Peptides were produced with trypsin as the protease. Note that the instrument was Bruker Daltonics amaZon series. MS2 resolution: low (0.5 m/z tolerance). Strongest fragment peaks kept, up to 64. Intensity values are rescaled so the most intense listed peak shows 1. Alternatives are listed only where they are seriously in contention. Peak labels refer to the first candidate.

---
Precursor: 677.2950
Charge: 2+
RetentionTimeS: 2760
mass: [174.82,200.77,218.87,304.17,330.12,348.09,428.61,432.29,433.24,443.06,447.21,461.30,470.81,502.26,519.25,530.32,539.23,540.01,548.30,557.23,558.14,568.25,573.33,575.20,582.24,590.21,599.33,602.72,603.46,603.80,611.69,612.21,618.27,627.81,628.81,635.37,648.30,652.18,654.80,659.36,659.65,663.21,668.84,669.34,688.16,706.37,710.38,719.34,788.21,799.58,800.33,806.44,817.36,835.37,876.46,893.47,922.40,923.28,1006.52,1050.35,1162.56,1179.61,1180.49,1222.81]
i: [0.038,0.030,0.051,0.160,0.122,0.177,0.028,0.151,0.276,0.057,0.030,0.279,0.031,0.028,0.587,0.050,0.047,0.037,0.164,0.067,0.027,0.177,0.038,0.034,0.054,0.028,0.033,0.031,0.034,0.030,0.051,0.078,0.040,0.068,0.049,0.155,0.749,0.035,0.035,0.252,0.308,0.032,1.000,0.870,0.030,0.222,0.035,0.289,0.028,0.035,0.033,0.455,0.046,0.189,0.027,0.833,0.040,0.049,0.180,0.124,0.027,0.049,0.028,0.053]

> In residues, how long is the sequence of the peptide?
It has 12 residues.

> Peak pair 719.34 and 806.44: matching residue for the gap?
The separation is 87.10, consistent with serine (S) at residue mass 87.03.

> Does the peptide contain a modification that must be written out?
No modification to report.

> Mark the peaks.
y_2 (304.17); b_3-H2O (330.12); b_3 (348.09); y_3 (432.29); a_4 (433.24); y_8 2+ (447.21); b_4 (461.30); y_4-NH3 (502.26); y_4 (519.25); b_5-H2O (530.32); b_5 (548.30); y_10 2+ (568.25); b_6 (635.37); y_5 (648.30); b_7 (706.37); y_6 (719.34); y_7 (806.44); b_8-H2O (817.36); b_8 (835.37); y_8-NH3 (876.46); y_8 (893.47); b_9 (922.40); y_9 (1006.52); b_10 (1050.35); b_11-NH3 (1162.56); b_11 (1179.61); b_11 isotope (1180.49)

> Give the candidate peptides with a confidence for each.
MSEISSAESQER - 0.99